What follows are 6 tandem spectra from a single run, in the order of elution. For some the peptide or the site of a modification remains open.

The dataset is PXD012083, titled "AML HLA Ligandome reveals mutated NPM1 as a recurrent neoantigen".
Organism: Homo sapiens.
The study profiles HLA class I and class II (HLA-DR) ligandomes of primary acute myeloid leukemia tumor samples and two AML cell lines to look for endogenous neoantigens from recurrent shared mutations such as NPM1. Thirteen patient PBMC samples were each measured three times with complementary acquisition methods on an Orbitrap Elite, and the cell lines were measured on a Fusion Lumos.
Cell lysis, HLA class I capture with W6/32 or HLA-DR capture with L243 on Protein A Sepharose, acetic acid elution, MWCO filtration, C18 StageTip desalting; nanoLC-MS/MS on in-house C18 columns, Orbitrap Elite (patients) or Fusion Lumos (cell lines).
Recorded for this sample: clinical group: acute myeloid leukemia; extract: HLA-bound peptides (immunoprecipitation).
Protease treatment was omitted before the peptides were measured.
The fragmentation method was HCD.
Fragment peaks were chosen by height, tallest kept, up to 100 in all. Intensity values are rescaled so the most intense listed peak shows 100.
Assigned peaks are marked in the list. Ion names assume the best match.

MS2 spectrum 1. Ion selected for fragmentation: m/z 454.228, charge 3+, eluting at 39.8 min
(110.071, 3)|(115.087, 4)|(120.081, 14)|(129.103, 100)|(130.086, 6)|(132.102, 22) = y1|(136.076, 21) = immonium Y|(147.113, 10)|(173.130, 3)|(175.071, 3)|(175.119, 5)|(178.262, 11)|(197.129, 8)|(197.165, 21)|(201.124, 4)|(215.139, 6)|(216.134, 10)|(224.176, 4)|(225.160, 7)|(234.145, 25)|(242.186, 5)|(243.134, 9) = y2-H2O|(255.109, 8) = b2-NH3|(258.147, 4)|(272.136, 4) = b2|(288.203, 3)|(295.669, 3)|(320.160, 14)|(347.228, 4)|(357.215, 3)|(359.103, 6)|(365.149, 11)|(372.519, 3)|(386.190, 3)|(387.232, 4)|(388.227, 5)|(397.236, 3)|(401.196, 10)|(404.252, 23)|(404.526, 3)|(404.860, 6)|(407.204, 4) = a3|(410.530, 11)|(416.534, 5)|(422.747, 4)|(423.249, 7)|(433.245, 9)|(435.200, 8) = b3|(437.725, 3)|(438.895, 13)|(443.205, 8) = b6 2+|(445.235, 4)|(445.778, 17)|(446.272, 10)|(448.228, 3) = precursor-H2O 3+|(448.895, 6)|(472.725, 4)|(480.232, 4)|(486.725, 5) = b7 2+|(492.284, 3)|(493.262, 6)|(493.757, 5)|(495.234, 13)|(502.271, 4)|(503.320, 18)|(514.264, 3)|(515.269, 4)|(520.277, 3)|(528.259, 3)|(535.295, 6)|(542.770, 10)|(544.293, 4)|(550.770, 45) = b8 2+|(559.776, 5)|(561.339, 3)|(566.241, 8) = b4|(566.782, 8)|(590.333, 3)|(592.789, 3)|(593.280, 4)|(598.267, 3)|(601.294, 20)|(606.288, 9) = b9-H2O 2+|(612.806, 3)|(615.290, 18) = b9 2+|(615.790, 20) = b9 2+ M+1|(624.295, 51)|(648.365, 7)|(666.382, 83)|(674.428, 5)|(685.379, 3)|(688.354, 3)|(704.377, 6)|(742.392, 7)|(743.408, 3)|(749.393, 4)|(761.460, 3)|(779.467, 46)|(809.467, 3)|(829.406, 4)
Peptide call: DRYMYRSKEL, high, 99%
Molecular formula: C59H93N17O18S; Theoretical neutral mass: 1359.6605 Da; Matched intensity: 19%; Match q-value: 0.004; Order not fixed by the main ion series: D1-R2, Y5-R6

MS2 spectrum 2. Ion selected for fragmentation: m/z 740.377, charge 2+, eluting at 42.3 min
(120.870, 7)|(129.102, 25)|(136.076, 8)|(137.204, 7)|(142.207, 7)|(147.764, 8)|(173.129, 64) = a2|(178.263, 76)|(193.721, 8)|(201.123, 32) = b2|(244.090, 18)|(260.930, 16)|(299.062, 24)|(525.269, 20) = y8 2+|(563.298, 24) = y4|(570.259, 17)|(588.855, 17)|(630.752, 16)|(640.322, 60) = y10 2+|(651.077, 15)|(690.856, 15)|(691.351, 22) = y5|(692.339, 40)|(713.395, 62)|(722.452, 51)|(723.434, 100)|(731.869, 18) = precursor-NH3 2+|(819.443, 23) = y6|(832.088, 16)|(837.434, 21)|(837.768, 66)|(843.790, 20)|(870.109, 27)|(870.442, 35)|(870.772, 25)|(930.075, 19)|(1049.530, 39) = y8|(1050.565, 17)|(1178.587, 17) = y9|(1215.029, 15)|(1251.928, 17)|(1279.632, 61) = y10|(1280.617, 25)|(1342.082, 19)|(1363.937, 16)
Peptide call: TVTETEKQWTTR, high, 98%
Molecular formula: C63H102N18O23; Theoretical neutral mass: 1478.7365 Da; Matched intensity: 30%; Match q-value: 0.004; Order not fixed by the main ion series: T1-V2, T5-E6, W9-R12

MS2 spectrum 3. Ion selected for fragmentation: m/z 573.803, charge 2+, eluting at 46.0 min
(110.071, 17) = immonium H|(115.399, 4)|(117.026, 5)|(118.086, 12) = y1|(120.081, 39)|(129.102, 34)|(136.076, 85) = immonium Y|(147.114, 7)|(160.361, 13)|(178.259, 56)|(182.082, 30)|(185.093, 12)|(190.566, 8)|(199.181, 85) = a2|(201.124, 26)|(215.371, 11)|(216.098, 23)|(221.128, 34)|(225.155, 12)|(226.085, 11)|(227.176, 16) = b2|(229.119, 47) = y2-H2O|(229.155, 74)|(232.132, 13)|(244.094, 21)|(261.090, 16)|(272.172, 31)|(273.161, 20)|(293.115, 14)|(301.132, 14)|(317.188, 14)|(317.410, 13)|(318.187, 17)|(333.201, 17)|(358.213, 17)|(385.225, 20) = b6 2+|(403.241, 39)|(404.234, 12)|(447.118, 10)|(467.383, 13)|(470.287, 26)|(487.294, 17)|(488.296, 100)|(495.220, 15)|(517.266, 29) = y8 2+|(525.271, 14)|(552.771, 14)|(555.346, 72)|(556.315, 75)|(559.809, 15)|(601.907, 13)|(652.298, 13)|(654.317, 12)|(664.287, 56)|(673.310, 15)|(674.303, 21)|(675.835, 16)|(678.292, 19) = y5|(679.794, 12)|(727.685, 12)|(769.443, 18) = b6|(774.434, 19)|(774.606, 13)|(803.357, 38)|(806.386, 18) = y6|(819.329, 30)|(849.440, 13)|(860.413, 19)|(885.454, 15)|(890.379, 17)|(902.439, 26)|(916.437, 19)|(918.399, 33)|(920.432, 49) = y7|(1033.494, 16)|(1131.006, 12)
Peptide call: IINKHYMEV, fairly high, 95%
Molecular formula: C52H83N13O14S; Theoretical neutral mass: 1145.5903 Da; Matched intensity: 22%; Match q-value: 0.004; Order not fixed by the main ion series: H5-Y6, M7-E8

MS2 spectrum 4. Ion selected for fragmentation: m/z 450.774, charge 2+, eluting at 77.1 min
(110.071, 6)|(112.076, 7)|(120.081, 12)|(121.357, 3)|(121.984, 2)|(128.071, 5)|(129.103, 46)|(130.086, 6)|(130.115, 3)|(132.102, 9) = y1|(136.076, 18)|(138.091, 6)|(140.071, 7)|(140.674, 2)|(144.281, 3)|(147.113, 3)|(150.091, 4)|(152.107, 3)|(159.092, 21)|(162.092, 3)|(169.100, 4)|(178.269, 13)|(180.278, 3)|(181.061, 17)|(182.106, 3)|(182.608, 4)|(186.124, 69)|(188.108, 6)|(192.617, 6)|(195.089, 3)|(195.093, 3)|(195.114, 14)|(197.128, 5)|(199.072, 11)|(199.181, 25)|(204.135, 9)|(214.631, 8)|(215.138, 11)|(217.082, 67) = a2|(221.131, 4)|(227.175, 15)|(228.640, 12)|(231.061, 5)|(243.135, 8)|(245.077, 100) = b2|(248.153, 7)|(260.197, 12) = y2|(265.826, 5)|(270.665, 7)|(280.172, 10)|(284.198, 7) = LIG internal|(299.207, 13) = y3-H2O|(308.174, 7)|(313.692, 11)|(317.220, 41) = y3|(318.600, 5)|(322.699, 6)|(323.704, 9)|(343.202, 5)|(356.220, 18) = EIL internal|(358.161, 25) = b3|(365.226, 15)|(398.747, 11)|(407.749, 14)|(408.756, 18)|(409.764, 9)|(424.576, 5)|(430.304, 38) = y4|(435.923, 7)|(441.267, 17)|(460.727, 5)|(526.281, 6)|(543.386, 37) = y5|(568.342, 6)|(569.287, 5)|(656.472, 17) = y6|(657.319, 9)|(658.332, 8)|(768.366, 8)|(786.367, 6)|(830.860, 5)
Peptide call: DEILIGKI, fairly high, 95%
Molecular formula: C41H73N9O13; Theoretical neutral mass: 899.5328 Da; Matched intensity: 37%; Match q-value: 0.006; Order not fixed by the main ion series: D1-E2

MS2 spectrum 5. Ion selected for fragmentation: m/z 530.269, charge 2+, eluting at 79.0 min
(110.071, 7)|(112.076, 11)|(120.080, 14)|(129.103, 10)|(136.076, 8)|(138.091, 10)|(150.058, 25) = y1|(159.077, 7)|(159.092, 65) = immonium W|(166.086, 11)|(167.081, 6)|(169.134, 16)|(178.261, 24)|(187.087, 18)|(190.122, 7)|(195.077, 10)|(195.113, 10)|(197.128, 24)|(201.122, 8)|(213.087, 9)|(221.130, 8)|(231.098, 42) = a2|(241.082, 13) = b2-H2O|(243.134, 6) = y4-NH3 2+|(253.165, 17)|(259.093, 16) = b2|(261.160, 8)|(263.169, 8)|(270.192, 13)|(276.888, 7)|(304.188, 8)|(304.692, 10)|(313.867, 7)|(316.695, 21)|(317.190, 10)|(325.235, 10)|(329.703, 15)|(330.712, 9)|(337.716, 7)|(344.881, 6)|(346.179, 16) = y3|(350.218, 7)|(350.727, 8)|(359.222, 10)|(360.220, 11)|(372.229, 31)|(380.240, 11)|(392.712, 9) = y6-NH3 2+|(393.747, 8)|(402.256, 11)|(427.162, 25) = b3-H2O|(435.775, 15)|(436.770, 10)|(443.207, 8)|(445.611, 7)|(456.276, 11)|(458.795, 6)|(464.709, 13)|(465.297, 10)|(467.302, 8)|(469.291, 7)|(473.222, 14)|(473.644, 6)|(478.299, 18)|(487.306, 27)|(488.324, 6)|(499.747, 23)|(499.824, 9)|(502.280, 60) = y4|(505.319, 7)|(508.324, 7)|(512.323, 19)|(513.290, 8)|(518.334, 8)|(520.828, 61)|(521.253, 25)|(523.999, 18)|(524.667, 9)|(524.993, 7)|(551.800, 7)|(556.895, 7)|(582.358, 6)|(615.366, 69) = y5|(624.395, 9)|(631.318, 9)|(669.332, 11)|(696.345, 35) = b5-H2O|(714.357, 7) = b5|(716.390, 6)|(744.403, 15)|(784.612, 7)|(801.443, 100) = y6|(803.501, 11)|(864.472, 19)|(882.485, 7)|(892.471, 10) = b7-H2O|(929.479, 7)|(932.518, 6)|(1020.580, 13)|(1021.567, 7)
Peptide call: EEWLRPVM, fairly high, 95%
Molecular formula: C48H74N12O13S; Theoretical neutral mass: 1058.5219 Da; Matched intensity: 34%; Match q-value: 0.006; Order not fixed by the main ion series: P6-V7

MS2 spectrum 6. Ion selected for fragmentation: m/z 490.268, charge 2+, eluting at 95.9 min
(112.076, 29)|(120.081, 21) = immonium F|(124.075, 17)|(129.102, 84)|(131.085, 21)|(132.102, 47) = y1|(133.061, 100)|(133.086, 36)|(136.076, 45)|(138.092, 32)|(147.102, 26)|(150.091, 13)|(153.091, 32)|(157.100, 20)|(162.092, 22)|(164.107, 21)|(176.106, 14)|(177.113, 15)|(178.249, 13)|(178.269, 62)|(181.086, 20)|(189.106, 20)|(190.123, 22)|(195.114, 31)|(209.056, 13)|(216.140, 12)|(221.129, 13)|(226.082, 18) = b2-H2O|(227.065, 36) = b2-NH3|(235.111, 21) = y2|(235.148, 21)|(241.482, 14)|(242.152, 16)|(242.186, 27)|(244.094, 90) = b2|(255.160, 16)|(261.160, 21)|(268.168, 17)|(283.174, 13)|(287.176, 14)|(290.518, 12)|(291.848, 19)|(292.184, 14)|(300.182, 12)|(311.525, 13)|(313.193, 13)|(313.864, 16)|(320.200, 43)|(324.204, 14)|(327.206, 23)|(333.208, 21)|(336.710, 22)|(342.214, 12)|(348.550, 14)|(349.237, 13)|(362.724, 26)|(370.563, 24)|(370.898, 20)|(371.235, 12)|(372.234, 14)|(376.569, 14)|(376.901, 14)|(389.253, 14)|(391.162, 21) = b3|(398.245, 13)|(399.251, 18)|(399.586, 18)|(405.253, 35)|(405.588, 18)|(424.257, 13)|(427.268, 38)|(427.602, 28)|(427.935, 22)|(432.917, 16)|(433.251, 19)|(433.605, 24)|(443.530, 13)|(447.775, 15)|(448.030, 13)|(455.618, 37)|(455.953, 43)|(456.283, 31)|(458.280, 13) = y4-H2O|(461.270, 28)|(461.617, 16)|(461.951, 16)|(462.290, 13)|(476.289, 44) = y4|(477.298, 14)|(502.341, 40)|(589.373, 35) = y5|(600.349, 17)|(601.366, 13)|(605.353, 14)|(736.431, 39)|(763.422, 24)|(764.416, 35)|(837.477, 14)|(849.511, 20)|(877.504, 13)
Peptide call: DQFLKICL, medium, 80%